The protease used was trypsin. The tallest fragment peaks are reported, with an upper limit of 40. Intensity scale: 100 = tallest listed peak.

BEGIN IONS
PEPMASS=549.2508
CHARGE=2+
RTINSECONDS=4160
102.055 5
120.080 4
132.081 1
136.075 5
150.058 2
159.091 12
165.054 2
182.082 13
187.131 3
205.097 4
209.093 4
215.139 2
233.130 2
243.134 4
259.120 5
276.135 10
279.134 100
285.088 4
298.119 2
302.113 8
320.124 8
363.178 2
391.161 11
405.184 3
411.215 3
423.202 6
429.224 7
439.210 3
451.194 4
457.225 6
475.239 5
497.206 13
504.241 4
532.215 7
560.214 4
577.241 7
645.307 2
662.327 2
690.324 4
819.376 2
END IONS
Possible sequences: {"WDFGALEPY": "99%"}
Modified residues: none
Formula: C54H68N10O15
Precursor error: +0.4 ppm
Bond coverage: 5 of 8
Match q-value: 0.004
Observed mass: 1096.487 Da
Specificity: one end was not made by the enzyme
Order not fixed by the main ion series: W1-D2, F3-A5
Explained peaks: 279.134 = y(2), 182.082 = y(1), 159.091 = imm W, 391.161 = int DFGA, 276.135 = int FGA, 302.113 = b(2), 320.124 = int DFG, 577.241 = b(5), 136.075 = imm Y, 102.055 = imm E, 120.080 = imm F, 205.097 = int FG, 690.324 = b(6), 243.134 = int LE, 662.327 = a(6), 215.139 = int LE-CO